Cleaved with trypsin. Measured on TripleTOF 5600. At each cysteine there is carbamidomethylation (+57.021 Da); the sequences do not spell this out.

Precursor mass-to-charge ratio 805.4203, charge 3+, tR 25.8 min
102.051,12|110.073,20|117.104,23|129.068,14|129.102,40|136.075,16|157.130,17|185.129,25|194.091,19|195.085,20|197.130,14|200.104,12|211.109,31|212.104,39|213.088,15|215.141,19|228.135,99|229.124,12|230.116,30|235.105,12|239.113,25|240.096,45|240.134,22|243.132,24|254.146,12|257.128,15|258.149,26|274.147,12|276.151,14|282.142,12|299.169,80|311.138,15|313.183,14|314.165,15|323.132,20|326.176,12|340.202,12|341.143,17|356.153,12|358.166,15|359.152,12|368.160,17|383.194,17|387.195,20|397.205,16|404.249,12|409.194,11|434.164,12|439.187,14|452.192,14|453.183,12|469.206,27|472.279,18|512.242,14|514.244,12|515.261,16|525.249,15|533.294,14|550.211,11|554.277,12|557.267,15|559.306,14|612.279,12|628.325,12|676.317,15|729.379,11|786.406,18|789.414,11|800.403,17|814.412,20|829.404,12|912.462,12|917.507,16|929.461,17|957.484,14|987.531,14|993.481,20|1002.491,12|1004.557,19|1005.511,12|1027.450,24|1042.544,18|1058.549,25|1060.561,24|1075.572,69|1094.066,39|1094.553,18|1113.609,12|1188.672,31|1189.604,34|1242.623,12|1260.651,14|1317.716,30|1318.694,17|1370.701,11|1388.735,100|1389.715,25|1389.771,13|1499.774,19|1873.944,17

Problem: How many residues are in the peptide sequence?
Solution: Residues: 21.

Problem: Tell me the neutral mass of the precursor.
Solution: The m/z less the proton mass (1.00728), all multiplied by 3, is 2413.239 Da.

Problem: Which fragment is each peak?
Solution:
y2 +EK	276.151
y3 +K	404.249
y4 +E	533.294
y7 +LRD	917.507
y8 +S	1004.557
y9 +A	1075.572
y10 +L	1188.672
y11 +E	1317.716
y12 +A	1388.735
y16	1873.944
y18++ +LE	1058.549
y19++ +A	1094.066
b2 +VQ	228.135
b3 +A	299.169
y1-H2O	129.102
y2-H2O	258.149
y6-H2O	786.406
y12-H2O	1370.701
y13-NH3	1499.774
y14-NH3++	814.412
y17-NH3++	993.481
b2-NH3	211.109
b3-NH3	282.142

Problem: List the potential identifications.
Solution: VQALETQQQAELASLRDEKEK
Assignment confidence: confident

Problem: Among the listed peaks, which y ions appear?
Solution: y2, y3, y4, y7, y8, y9, y10, y11, y12, y16, y18 and y19.

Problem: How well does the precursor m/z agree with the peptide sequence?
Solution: m/z calculated: 805.4222. Resulting error: -2.4 ppm.